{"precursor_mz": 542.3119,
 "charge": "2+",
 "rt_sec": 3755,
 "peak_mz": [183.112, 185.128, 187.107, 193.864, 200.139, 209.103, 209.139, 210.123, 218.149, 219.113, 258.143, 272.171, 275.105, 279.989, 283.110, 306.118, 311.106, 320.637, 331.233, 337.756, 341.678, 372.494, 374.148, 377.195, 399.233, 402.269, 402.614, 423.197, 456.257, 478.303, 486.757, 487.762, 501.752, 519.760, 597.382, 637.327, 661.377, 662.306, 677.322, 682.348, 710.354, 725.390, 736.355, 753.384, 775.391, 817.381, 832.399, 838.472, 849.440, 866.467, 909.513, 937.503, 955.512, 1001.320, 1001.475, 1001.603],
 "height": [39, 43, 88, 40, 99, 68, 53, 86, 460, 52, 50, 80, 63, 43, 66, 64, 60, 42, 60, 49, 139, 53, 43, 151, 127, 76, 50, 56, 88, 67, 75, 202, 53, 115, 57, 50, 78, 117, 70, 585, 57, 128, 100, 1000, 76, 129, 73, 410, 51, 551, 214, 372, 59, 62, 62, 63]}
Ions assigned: 753.384 = b7, 682.348 = b6, 866.467 = b8, 218.149 = y2, 838.472 = a8, 937.503 = b9, 909.513 = a9, 377.195 = b7²⁺, 341.678 = b6²⁺, 725.390 = a7, 399.233 = b3, 736.355 = b7-NH3, 200.139 = y2-H2O, 456.257 = b4, 402.269 = y4, 331.233 = y3, 849.440 = b8-NH3, 185.128 = internal AI
Proposed peptide: RIEGPEAIAK
Reliability: 99%
Precursor mass error: +0.8 ppm
Backbone bonds with an ion: 6 of 9
Source protein: Pyridoxal phosphate biosynthetic protein PdxA (pdxA, Q8KEU1)
Taxon: Chlorobaculum tepidum
Order taken from the database: R1-E3, P5-E6

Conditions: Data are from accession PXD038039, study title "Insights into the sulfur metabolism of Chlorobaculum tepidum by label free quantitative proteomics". Source species: Chlorobaculum tepidum TLS. Experimental condition: material: whole cell lysate; time: 40 hours post incubation. The digesting enzyme was trypsin. The experiment used HCD for fragmentation.